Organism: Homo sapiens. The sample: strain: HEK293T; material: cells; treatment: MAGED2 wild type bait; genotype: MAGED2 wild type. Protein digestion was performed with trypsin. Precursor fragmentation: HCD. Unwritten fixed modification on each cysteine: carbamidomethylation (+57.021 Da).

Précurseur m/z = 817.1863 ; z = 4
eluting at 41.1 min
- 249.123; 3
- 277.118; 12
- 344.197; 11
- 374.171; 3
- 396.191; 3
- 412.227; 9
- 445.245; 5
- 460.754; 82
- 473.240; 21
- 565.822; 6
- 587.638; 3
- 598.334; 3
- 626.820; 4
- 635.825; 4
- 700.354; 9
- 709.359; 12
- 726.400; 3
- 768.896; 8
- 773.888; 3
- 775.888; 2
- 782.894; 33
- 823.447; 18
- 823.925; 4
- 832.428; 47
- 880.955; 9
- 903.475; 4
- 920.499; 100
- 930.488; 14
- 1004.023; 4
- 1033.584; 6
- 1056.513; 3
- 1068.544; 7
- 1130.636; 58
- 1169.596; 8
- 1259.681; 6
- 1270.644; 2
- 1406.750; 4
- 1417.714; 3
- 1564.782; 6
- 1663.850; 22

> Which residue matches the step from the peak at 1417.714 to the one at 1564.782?
A gap of 147.068 fits phenylalanine (F), residue mass 147.068.

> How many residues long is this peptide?
27 amino acid residues.

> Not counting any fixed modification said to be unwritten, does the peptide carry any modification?
No modifications to list.

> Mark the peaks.
249.123 (int(TF)), 277.118 (int(FE)), 344.197 (int(FVP)), 374.171 (int(FEP)), 396.191 (int(TFF)), 412.227 (y6^2), 460.754 (y7^2), 473.240 (b12^3), 565.822 (y9^2), 587.638 (b15^3), 598.334 (y4), 626.820 (b11-H2O^2), 635.825 (b11^2), 700.354 (b12-H2O^2), 709.359 (b12^2), 726.400 (y5), 773.888 (b13-H2O^2), 782.894 (b13^2), 823.447 (y6), 832.428 (b14^2), 880.955 (b15^2), 903.475 (y7-NH3), 920.499 (y7), 930.488 (b16^2), 1004.023 (b17^2), 1033.584 (y8), 1056.513 (b9), 1068.544 (b18^2), 1130.636 (y9), 1169.596 (b10), 1259.681 (y10), 1270.644 (b11), 1406.750 (y11), 1417.714 (b12), 1564.782 (b13), 1663.850 (b14)

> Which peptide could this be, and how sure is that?
1. AKYAQDEHLITFFVPVFEPLPPQYFIR [almost certain]

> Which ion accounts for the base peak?
Assignment for m/z 920.499: y7, i.e. the last 7 residues (PPQYFIR), charge 1+.

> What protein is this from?
U5 small nuclear ribonucleoprotein 200 kDa helicase (SNRNP200, O75643), residues 1243 to 1269.

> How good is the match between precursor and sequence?
Since the calculated m/z is 817.1826, the error works out to +4.6 ppm.